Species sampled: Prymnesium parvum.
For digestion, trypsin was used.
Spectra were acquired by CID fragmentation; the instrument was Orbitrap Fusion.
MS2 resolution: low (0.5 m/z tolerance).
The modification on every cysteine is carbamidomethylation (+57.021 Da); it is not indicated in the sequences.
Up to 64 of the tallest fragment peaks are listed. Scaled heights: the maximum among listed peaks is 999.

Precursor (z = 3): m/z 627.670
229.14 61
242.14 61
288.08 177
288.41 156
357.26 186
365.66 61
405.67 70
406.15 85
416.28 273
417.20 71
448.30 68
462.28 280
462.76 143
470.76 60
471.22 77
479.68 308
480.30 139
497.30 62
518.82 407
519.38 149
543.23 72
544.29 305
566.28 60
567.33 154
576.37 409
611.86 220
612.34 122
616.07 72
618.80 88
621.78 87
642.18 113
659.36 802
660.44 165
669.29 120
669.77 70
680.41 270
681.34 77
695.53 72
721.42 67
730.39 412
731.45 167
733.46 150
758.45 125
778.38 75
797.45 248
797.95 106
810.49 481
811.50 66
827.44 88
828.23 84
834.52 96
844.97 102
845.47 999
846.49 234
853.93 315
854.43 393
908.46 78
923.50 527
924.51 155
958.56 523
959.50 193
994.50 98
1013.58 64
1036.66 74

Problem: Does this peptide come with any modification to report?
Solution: No reportable modification.

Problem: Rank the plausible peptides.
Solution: DLKPENLLLDADQQLR (prob. 99%)

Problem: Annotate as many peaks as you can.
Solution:
229.14,b2
288.08,y2
357.26,b3
365.66,y6++
405.67,b7++
416.28,y3
417.20,y3 iso1
462.28,b8++
470.76,y8-H2O++
479.68,y8++
518.82,b9++
544.29,y4
566.28,b5-NH3
567.33,b10-H2O++
576.37,b10++
611.86,b11++
621.78,prec-H2O+++
659.36,y5
660.44,y5 iso1
669.29,b12++ or a6
680.41,b6-NH3
681.34,b6-NH3 iso1
730.39,y6
731.45,y6 iso1
733.46,b13++
797.45,b14++
810.49,b7
811.50,b7 iso1
827.44,y7-H2O or y14++
844.97,b15-H2O++
845.47,y7
846.49,y7 iso1
854.43,b15++
923.50,b8
924.51,b8 iso1
958.56,y8
959.50,y8 iso1
1036.66,b9

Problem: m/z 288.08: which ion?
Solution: The ion y2 accounts for m/z 288.08: the last 2 residues (LR), charge 1+.

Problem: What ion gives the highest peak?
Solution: That's y7 at m/z 845.47, in other words the last 7 residues (DADQQLR), charge 1+.